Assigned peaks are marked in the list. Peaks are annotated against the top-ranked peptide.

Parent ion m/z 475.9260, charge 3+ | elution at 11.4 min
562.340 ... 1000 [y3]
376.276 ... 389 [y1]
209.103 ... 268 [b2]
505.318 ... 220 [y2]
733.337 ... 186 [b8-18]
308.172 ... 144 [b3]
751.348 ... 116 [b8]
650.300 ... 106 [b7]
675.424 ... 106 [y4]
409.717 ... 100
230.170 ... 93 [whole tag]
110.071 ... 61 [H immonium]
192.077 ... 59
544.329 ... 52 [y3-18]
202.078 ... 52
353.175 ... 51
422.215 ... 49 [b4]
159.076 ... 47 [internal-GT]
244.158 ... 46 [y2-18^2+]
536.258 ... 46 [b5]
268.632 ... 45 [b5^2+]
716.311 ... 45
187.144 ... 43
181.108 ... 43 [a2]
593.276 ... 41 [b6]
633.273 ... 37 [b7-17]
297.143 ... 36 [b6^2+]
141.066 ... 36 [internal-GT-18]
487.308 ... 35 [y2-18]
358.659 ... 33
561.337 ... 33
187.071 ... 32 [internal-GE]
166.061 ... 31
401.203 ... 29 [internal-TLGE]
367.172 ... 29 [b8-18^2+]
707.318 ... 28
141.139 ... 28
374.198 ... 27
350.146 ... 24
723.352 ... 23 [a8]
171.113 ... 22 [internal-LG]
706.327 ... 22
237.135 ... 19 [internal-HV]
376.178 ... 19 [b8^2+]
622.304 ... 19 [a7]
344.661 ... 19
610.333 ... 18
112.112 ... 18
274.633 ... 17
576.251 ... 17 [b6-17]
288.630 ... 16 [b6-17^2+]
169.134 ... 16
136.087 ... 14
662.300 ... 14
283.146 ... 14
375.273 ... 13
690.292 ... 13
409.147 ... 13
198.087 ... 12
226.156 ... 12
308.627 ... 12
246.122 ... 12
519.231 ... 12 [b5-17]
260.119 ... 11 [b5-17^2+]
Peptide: AHVNNGGTLGEK(+229.16)
Match probability: 99%
Competing matches: -
PTMs: a TMT 6/10/11-plex tag on K12
Chemical formula: C57[13C]4H101N18[15N]O20
Calculated monoisotopic mass: 1424.7575 Da
Precursor mass error: -0.9 ppm
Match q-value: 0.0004
From protein: Fumarate hydratase class II (fumC, A0A411DP64)
Position in protein: 114-125
Observed mass: 1424.756 Da
Stretches of unproven order: A1-H2

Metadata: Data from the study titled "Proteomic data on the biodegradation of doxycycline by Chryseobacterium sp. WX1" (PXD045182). Biological source: Chryseobacterium sp. P567. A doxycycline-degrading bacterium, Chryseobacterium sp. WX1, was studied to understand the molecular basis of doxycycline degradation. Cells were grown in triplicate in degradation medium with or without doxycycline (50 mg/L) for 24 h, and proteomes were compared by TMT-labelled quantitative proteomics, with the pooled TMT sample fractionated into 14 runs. Experimental condition: strain: WX1; material: cells; time: 24 h; medium: doxycycline degradation medium. For digestion, trypsin was used. MS/MS on Orbitrap Exploris 480, fragmentation by HCD.